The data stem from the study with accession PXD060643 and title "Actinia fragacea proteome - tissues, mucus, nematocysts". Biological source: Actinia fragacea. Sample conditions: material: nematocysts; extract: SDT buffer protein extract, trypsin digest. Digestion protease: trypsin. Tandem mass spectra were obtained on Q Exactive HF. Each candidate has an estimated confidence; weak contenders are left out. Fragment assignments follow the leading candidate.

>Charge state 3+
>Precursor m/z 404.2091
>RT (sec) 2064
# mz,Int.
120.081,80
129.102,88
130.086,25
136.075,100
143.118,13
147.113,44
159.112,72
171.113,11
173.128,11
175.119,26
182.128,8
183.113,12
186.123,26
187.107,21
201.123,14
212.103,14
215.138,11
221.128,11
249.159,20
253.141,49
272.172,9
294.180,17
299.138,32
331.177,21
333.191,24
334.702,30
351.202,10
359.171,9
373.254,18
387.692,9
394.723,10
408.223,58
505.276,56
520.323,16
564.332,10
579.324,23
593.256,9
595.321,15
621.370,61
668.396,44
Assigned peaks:
y1-H2O: 129.10
imm F: 120.08
y4: 408.22
y5: 505.28
y5²⁺: 253.14
y1: 147.11
b3-H2O²⁺: 186.12
y1-NH3: 130.09
y3-H2O: 333.19
y2: 294.18
internal-PGG: 212.10
y3: 351.20
internal-PGGF: 359.17
Putative peptide: IKFDDSPGGFK
ID confidence: 0.99
Runners-up: -
Modifications: none
Formula: C56H83N13O17
Error: +2.0 ppm
Backbone bonds with an ion: 5 of 10
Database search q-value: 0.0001
Observed mass: 1209.605 Da
Residues the ladder does not order: I1-S6